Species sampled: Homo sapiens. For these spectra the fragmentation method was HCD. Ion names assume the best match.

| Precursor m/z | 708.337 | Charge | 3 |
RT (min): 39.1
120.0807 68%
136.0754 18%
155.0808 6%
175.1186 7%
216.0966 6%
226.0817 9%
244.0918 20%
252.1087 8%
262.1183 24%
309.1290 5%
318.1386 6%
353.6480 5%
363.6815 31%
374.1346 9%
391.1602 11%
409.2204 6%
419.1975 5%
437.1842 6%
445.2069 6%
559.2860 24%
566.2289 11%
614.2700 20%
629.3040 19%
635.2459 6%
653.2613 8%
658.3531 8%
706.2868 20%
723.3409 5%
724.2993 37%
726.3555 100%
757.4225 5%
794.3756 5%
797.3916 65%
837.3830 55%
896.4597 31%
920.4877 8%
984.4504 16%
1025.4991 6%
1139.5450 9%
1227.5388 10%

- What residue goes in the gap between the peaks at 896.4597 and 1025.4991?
  Observed 129.0394, residue mass 129.0426, matched to glutamate (E).

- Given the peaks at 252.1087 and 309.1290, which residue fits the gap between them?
  Taking the difference yields 57.0203, in agreement with glycine (G), residue mass 57.0215.

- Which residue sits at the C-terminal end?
  Arginine, i.e. R.

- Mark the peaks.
  726.3555 (y(6)), 120.0807 (immonium F), 797.3916 (y(7)), 837.3830 (b(8)), 724.2993 (b(7)), 896.4597 (y(8)), 363.6815 (y(6)(2+)), 262.1183 (FN internal), 614.2700 (b(11)(2+)), 244.0918 (NE internal), 706.2868 (b(7)-H2O), 629.3040 (y(5)), 136.0754 (immonium Y), 984.4504 (b(9)), 566.2289 (b(5)), 391.1602 (FNE internal), 1227.5388 (b(11)), 226.0817 (NE-H2O internal), 1139.5450 (y(10)), 653.2613 (b(6)), 252.1087 (b(2)), 175.1186 (y(1)), 437.1842 (b(4)), 155.0808 (PG internal), 409.2204 (y(3)), 1025.4991 (y(9)), 216.0966 (NE-CO internal), 635.2459 (b(6)-H2O), 353.6480 (b(7)-H2O(2+)), 419.1975 (b(8)(2+)), 309.1290 (b(3))

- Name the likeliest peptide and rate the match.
  [Carbamyl]-AHGQESAIFNEVAPGYFSR
Confidence in the match: 99%

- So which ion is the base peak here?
  The peak at m/z 726.3555 is the ion y(6), which here means the last 6 residues (PGYFSR), charge 1+.